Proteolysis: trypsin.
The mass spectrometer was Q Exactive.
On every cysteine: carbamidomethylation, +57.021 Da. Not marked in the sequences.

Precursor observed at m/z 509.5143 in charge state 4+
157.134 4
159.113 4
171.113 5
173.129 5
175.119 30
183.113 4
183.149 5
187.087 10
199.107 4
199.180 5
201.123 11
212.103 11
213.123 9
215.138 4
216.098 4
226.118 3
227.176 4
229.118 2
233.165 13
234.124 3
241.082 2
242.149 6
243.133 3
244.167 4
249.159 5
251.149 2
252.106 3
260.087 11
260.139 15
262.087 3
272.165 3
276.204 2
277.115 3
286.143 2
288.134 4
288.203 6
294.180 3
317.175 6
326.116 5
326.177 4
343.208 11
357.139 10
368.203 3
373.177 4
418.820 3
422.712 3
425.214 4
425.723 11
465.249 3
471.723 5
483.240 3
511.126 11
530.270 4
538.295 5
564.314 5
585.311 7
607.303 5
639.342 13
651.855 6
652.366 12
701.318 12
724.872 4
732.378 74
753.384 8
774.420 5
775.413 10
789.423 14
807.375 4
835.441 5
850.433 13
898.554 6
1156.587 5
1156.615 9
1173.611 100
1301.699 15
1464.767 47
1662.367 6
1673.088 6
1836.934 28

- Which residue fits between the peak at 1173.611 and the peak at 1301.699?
  The separation is 128.088, consistent with lysine (K) at residue mass 128.095.

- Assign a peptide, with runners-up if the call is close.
  TPSGDLYKPLRAEGNNFR (0.99)

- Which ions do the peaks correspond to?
  y1 175.119
y7 807.375
y10 1173.611
y11 1301.699
y12 1464.767
y13++ 789.423
y16 1836.934
b2 199.107
b3 286.143
y9-NH3++ 530.270
y10-NH3 1156.587
b8-H2O++ 422.712
a2 171.113
internal-SGD 260.087
internal-PSGD 357.139